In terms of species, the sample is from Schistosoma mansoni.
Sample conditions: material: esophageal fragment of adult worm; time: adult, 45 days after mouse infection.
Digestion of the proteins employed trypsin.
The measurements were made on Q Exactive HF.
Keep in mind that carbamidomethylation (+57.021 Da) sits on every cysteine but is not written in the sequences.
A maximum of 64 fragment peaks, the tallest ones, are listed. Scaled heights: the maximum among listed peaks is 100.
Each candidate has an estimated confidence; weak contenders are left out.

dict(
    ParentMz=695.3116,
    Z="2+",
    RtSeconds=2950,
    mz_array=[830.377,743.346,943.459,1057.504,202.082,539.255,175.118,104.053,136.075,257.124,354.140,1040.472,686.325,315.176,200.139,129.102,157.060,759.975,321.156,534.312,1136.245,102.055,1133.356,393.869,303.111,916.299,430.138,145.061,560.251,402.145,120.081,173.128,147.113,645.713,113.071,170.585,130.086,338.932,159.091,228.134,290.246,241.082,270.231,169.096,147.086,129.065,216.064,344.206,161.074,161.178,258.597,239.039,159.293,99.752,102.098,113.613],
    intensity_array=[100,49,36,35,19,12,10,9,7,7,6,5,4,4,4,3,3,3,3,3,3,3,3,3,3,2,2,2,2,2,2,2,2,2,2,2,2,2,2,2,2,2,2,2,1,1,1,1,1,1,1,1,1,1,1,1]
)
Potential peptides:
1. SGGMNLSGFSNYR, probability 99%
PTMs: none; Theoretical neutral mass: 1388.6143 Da; Precursor error: -4.1 ppm; Intensity explained: 79%; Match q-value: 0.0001; Species: Schistosoma mansoni; Neutral mass: 1388.609 Da
Identified fragments: immonium M (104.053), immonium F (120.081), immonium Y (136.075), b2 (145.061), y1 (175.118), internal-NL-CO (200.139), b3 (202.082), internal-NL (228.134), internal-GMN (303.111), y2-NH3 (321.156), b5-NH3 (430.138), y4 (539.255), b6 (560.251), y5 (686.325), y6 (743.346), y7 (830.377), y8 (943.459), y9-NH3 (1040.472), y9 (1057.504)